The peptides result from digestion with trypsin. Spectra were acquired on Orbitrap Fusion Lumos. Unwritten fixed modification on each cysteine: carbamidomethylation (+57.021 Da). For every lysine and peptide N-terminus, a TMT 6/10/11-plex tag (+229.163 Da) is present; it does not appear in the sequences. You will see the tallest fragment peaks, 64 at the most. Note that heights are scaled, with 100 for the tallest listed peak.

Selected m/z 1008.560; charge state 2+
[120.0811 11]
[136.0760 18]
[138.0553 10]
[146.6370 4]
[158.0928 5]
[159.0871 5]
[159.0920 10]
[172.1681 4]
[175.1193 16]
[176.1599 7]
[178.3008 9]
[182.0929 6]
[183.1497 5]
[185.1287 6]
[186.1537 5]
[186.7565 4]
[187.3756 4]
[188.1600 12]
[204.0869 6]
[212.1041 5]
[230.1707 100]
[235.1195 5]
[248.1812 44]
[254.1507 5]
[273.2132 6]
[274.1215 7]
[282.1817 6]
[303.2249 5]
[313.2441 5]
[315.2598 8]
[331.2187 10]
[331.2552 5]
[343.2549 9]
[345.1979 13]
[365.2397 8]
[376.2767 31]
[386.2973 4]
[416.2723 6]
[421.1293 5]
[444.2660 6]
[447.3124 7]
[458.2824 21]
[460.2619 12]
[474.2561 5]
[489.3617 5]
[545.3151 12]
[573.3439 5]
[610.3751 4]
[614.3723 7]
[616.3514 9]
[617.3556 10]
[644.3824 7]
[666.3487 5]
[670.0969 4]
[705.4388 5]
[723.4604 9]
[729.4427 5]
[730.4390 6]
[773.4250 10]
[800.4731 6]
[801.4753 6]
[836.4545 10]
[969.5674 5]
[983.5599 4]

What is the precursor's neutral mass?
2015.105 Da, calculated as (m/z − 1.00728) × 2.

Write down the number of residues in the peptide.
Peptide length = 14 residues.

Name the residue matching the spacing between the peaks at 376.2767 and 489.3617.
They sit 113.0850 apart, and that matches leucine or isoleucine (L/I) (residue mass 113.0841).

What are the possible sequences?
1. DVTALAYSQDAYLK: 99%

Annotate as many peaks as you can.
{"230.1707": "tag ion", "376.2767": "y1", "136.0760": "immonium Y", "345.1979": "b1", "545.3151": "b3", "723.4604": "y4", "616.3514": "b4", "416.2723": "a2", "800.4731": "b6", "444.2660": "b2", "489.3617": "y2", "729.4427": "b5"}
Likely co-fragmented peptide: TELAEPIAIRPTSETVM(+15.99)YPAYAK, 3+, precursor 1009.22. Ions: y2 447.3124, b2 460.2619, b3 573.3439, y3 610.3751, b4 644.3824, b5 773.4250, b7 983.5599